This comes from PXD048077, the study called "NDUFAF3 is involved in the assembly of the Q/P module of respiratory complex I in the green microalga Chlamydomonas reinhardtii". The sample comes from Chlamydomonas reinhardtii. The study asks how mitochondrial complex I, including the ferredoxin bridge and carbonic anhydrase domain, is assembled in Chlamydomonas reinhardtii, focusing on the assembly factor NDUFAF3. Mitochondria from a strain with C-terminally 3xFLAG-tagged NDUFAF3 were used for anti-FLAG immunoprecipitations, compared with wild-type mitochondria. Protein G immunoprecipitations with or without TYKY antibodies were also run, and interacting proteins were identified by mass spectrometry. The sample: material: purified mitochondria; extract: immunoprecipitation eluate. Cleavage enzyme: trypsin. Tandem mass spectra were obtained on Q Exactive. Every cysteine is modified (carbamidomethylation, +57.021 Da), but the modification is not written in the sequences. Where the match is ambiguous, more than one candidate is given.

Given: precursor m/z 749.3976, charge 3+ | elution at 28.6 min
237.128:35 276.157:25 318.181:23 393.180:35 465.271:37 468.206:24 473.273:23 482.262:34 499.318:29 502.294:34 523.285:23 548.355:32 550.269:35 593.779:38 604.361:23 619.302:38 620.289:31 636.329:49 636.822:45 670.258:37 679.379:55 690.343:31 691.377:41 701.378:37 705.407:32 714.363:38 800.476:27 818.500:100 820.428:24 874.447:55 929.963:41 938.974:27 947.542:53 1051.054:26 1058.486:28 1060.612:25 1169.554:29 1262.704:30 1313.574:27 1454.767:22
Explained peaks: y2 = 276.157, y8-H2O++ = 465.271, b5-NH3 = 482.262, y4-H2O = 499.318, b11++ = 550.269, b12++ = 593.779, y5 = 604.361, b7-H2O = 679.379, y6 = 705.407, y7-H2O = 800.476, y7 = 818.500, y16++ = 874.447, y17-H2O++ = 929.963, y17++ = 938.974, y8 = 947.542, y19-NH3++ = 1051.054, y9 = 1060.612, b12-NH3 = 1169.554, y11 = 1262.704
Putative peptide: GAKLEPTTADDSLELTSKIEK
Confidence: almost certain, 99%
Modifications: none | Precursor error: +0.9 ppm | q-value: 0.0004 | Protein match: Uncharacterized protein (CHLRE_13g581600v5, A8HTX7) | Residues: 64-84 | Species: Chlamydomonas reinhardtii | Precursor neutral mass: 2245.171 Da